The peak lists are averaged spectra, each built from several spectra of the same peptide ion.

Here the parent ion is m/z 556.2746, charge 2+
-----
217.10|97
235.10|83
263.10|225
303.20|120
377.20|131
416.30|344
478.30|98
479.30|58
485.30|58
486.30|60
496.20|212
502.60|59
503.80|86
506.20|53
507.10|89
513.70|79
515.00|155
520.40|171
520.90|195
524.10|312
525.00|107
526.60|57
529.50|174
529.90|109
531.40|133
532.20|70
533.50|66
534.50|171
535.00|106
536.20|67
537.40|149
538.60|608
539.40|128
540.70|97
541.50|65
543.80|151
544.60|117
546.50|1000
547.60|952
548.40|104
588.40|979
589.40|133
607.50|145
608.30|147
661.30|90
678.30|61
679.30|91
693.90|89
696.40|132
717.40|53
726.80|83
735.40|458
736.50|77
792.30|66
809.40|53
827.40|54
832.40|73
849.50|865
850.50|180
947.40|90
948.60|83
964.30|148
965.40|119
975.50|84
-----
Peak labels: 235.10 = a(2), 263.10 = b(2), 303.20 = y(3), 377.20 = b(3), 416.30 = y(4), 496.20 = a(4), 506.20 = b(4)-H2O, 524.10 = b(4), 525.00 = b(4) 13C, 531.40 = y(5), 588.40 = y(6), 589.40 = y(6) 13C, 678.30 = b(6)-H2O, 679.30 = b(6)-NH3, 696.40 = b(6), 717.40 = y(7)-H2O, 735.40 = y(7), 736.50 = y(7) 13C, 792.30 = b(7)-NH3, 809.40 = b(7), 832.40 = y(8)-NH3, 849.50 = y(8), 850.50 = y(8) 13C, 947.40 = b(9)-H2O or y(9)-NH3
Candidate peptides:
1) FDNFGDLGVK (prob. 99%)
Mods: none; Molecular formula: C51H74N12O16; Matched intensity: 44%; Bond coverage: 6 of 9; Residues the ladder does not order: F1-D2, G8-K10

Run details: Origin (species): Schizosaccharomyces pombe. How were the ions fragmented? By CID. Fragments were measured at unit resolution, so match them within 0.5 m/z.